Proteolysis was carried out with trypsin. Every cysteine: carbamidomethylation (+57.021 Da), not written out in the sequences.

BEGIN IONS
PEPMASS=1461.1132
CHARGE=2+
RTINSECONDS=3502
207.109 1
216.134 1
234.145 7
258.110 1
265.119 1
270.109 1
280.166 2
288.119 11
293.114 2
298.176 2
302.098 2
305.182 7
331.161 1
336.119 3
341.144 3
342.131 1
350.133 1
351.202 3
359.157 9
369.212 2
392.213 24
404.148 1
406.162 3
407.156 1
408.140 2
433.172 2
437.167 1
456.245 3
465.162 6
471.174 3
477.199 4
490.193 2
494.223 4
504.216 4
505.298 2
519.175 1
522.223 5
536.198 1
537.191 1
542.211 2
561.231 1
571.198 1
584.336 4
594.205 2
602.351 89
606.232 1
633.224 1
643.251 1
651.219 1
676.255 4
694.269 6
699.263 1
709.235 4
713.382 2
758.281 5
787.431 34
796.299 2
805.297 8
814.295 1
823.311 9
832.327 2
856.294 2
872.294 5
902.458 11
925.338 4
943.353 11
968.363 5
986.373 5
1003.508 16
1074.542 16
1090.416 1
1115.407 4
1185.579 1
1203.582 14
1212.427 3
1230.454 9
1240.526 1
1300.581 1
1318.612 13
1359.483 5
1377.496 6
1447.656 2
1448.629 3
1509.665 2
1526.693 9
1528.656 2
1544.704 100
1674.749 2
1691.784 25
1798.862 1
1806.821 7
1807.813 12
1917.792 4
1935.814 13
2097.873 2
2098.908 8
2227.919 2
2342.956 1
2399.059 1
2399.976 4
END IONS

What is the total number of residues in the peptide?
A total of 27 residues.

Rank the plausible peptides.
TADAYGDEYEDFPEDEATDGQPLSASK - 99%

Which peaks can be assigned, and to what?
216.134 (y2-H2O+); 234.145 (y2+); 258.110 (ADA internal); 265.119 (EY-CO internal); 270.109 (b3-H2O+); 280.166 (PLS-H2O internal); 288.119 (b3+); 293.114 (EY internal); 298.176 (PLS internal); 302.098 (GDE internal); 305.182 (y3+); 331.161 (a4+); 336.119 (YGD internal); 341.144 (b4-H2O+); 342.131 (PED internal); 350.133 (DAY internal); 359.157 (b4+); 369.212 (PLSA internal); 392.213 (y4+); 407.156 (DAYG internal); 408.140 (DEY internal); 456.245 (PLSAS internal); 465.162 (YGDE internal); 471.174 (PEDE internal); 494.223 (a5+); 504.216 (b5-H2O+); 505.298 (y5+); 522.223 (b5+); 542.211 (PEDEA internal); 561.231 (b6-H2O+); 584.336 (y6-H2O+); 602.351 (y6+); 676.255 (b7-H2O+); 694.269 (b7+); 713.382 (y7-NH3+); 787.431 (y8+); 805.297 (b8-H2O+); 823.311 (b8+); 902.458 (y9+); 968.363 (b9-H2O+); 986.373 (b9+); 1003.508 (y10+); 1074.542 (y11+); 1115.407 (b10+); 1185.579 (y12-H2O+); 1203.582 (y12+); 1212.427 (b11-H2O+); 1230.454 (b11+); 1318.612 (y13+); 1377.496 (b12+); 1447.656 (y14+); 1526.693 (y15-H2O+); 1544.704 (y15+); 1674.749 (y16-NH3+); 1691.784 (y16+); 1806.821 (y17+); 1807.813 (y17+ 13C); 2098.908 (y19+); 2342.956 (y21+); 2399.976 (y22+)

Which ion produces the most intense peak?
The ion y15+ gives the peak at m/z 1544.704; it corresponds to the last 15 residues (PEDEATDGQPLSASK), charge 1+.

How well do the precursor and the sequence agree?
Referenced to the computed m/z of 1461.1096, the error is +2.5 ppm.

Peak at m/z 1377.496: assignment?
The peak at m/z 1377.496 is b12+: the first 12 residues (TADAYGDEYEDF), charge 1+.